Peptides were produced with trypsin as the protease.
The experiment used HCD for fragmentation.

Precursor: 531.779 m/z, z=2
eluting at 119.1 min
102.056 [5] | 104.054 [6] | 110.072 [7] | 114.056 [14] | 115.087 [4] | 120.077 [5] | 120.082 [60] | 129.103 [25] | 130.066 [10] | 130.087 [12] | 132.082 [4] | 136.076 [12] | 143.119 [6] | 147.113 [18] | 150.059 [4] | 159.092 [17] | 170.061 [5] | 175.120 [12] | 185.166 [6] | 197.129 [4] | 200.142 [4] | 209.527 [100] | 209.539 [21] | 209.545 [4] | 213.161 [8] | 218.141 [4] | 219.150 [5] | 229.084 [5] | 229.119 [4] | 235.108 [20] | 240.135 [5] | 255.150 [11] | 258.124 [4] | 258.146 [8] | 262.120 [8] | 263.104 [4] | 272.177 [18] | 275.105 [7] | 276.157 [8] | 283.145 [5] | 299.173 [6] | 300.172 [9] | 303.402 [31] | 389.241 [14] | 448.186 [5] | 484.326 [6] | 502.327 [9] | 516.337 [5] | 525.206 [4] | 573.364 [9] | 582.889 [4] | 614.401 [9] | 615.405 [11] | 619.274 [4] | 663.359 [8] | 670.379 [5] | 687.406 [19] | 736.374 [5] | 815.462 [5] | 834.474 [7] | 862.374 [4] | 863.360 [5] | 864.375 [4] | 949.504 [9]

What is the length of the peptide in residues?
9 residues long.

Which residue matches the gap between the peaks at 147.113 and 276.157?
The two peaks differ by 129.044; this matches glutamate (E), residue mass 129.043.

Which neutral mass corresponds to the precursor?
The value is 1061.543 Da, the product of (m/z − 1.00728) and 2.

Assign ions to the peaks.
mz,ion
102.056,imm E
114.056,b_1
120.082,imm F
129.103,y_1-H2O
130.087,y_1-NH3
147.113,y_1
229.084,b_2
258.146,y_2-H2O
276.157,y_2
299.173,internal-NAI
389.241,y_3
448.186,internal-DFNA
502.327,y_4
573.364,y_5
670.379,y_6-NH3
687.406,y_6
834.474,y_7
949.504,y_8

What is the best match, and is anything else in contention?
* [Acetyl]-ADFNAILEK, 0.99

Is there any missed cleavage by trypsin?
It has none.

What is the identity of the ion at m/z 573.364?
That's y_5 at m/z 573.364, in other words the last 5 residues (AILEK), charge 1+.

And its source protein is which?
Acyl-CoA binding protein 5 (Acbp5, Q9VSP9), residues 2 to 10.

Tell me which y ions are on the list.
y1, y2, y3, y4, y5, y6, y7 and y8.